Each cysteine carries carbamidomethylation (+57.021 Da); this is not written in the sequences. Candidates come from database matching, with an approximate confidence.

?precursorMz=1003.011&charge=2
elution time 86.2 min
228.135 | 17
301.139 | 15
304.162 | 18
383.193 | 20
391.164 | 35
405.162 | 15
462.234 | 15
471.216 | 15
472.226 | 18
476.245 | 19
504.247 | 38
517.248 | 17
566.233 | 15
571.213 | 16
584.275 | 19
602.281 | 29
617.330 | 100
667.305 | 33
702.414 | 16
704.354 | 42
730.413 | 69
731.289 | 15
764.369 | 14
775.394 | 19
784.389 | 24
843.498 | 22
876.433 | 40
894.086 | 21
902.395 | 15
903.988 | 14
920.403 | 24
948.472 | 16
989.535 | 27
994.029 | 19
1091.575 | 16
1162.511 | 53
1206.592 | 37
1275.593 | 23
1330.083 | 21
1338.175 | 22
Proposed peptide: DFQLLILPYPGCEHFR (prob. 90%)
Monoisotopic mass: 2003.9928 Da
Backbone bonds with an ion: 6 of 15
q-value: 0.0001
Observed mass: 2004.007 Da
Residues the ladder does not order: D1-Q3, P8-Y9, P10-R16
Fragment ions:
- 902.395: y(7)
- 1162.511: y(9)
- 1275.593: y(10)
- 391.164: b(3)
- 504.247: b(4)
- 617.330: b(5)
- 730.413: b(6)
- 843.498: b(7)
- 731.289: y(5)-NH3
- 702.414: a(6)

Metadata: Biological source: Adineta vaga. Sample conditions: material: whole animal soluble protein extract. Digestion enzyme: trypsin. The instrument was timsTOF Pro.